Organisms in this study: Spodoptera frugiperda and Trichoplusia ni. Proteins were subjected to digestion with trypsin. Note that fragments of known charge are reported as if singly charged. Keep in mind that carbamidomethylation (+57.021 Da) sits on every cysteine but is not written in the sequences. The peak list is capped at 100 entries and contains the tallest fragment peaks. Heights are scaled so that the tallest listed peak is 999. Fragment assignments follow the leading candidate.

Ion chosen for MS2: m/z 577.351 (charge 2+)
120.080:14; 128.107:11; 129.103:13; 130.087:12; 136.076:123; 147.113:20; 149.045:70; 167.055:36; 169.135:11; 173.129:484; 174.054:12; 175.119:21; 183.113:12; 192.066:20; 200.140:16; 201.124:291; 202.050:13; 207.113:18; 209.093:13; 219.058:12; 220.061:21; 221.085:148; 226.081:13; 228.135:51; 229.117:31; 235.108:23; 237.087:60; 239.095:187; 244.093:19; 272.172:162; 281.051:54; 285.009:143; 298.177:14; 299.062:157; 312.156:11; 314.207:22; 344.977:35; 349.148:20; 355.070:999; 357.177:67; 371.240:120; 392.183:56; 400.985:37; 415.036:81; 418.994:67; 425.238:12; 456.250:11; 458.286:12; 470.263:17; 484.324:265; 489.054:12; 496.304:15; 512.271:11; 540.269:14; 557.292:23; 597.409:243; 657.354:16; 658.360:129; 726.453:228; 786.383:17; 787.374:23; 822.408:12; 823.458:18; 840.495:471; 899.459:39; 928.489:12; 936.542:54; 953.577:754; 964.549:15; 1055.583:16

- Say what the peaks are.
  175.12 [y1] | 272.17 [y2] | 371.24 [y3] | 484.32 [y4] | 597.41 [y5] | 726.45 [y6] | 840.50 [y7] | 953.58 [y8] | 201.12 [b2] | 314.21 [b3] | 557.29 [b5] | 823.46 [y7-NH3] | 936.54 [y8-NH3] | 183.11 [b2-H2O] | 540.27 [b5-NH3] | 173.13 [a2] | 200.14 [int. LN-CO] | 226.08 [int. NE-H2O] | 228.14 [int. LN] | 244.09 [int. NE] | 357.18 [int. LNE] | 470.26 [int. LNEI]

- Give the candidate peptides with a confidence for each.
  TVLNEILVPR 99%

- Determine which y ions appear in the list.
  y1, y2, y3, y4, y5, y6, y7 and y8.

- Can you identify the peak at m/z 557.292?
  Peak at m/z 557.292, assigned b5: the first 5 residues (TVLNE), charge 1+.